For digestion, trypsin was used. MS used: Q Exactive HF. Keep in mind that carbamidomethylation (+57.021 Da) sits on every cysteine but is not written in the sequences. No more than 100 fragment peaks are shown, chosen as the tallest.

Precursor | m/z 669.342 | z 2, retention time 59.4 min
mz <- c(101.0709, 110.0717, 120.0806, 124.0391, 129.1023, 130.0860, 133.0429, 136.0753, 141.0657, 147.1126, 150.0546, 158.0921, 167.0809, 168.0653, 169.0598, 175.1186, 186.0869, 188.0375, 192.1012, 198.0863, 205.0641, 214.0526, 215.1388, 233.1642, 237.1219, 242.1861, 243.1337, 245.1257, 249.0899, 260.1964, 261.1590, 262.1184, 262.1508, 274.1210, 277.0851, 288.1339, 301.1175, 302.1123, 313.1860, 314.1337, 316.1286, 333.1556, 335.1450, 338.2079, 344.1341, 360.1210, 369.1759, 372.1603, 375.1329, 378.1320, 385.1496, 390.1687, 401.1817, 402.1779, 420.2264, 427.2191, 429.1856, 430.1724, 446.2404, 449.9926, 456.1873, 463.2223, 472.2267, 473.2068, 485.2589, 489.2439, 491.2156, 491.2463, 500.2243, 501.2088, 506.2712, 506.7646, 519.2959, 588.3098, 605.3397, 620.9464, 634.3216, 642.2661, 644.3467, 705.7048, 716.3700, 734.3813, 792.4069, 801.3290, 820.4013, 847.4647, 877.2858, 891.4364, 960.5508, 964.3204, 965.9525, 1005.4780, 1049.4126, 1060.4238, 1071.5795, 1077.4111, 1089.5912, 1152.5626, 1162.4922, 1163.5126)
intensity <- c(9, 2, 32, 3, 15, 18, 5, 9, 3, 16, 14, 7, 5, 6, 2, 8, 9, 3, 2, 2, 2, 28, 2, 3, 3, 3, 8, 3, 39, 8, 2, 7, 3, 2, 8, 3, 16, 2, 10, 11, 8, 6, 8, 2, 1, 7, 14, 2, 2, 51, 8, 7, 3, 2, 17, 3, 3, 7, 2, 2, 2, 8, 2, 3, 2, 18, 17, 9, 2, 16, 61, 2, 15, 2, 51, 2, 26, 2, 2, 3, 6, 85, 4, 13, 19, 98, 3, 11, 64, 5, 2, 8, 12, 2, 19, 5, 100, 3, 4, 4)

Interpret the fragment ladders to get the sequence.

The precursor ion (m/z 669.342, charge 2+) has a neutral mass of 1336.669 Da.

y series, read from the C-terminus, beginning at water plus a proton (19.018):
y1 175.1186: +156.1008 = R
y2 262.1508: +87.0322 = S
y4 506.2712: +244.1204 = a gap (could be F + P, or L/I + M, in either order)
y5 605.3397: +99.0685 = V
y6 734.3813: +129.0416 = E
y7 847.4647: +113.0834 = L/I
y8 960.5508: +113.0861 = L/I
y9 1089.5912: +129.0404 = E
Spacing between the final y ion and MH+: 248.09 = a gap (could be M(+15.99) + T, in either order)

The b series is read from the N-terminus and starts from a proton (1.007):
b2 249.0899: +248.0826 = a gap (could be M(+15.99) + T, in either order)
b3 378.1320: +129.0421 = E
b4 491.2156: +113.0836 = L/I

Combined: <248.0826>ELLEV<244.1204>SR. These steps give only the mass of each gap. L stands for leucine or isoleucine, which have the same mass.

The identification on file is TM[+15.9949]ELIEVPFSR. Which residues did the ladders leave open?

248.0826 Da is TM[+15.9949], whose residues add up to 248.083.
244.1204 Da is PF, whose residues add up to 244.121.
Peptide mass: 1336.670 Da (calculated).

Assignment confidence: firm, 99%
Fragment annotation: imm. F at 120.0806, y1-NH3 at 158.0921, y1 at 175.1186, int EL-CO at 215.1388, int EL at 243.1337, y2-NH3 at 245.1257, b2 at 249.0899, y2 at 262.1508, int M[+15.9949]E at 277.0851, b3-CH4SO at 314.1337, b3-H2O at 360.1210, int M[+15.9949]EL-H2O at 372.1603, b3 at 378.1320, int M[+15.9949]EL at 390.1687, b4-CH4SO at 427.2191, a4 at 463.2223, b4-H2O at 473.2068, int ELIE at 485.2589, y4-NH3 at 489.2439, b4 at 491.2156, y4 at 506.2712, y5-NH3 at 588.3098, y5 at 605.3397, y6-H2O at 716.3700, y6 at 734.3813, y7 at 847.4647, y8 at 960.5508, y9-H2O at 1071.5795, y9 at 1089.5912
Apparently also in the isolation window: QGFNAWDVCLK/2 at m/z 669.32, with y1 at 147.1126, b2 at 186.0869, y2 at 260.1964, b3 at 333.1556, y3 at 420.2264, y4 at 519.2959, y5 at 634.3216, y6 at 820.4013, y7 at 891.4364, y8 at 1005.4780